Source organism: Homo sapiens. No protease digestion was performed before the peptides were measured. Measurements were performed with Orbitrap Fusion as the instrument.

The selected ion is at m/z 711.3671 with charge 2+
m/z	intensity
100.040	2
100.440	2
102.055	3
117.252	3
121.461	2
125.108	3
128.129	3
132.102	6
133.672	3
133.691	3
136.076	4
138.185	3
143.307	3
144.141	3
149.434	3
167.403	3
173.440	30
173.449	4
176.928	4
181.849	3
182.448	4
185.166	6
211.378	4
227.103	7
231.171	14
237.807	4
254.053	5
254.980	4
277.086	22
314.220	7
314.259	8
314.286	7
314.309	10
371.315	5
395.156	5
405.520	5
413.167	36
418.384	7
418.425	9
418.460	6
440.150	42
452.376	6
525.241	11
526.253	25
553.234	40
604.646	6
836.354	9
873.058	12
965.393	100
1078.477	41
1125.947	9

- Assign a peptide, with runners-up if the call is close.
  {"M(ox)EYIPEGEILVI": "99%"}

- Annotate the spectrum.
  965.393 (b8); 440.150 (b3); 1078.477 (b9); 553.234 (b4); 413.167 (int. PEGE); 526.253 (int. PEGEI); 277.086 (b2); 231.171 (y2); 525.241 (a4); 836.354 (b7); 227.103 (int. PE); 132.102 (y1); 136.076 (Imm-Y); 102.055 (Imm-E)

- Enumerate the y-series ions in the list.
  y1 and y2.

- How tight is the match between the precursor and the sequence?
  We calculate m/z 711.3653, so the error is +2.6 ppm.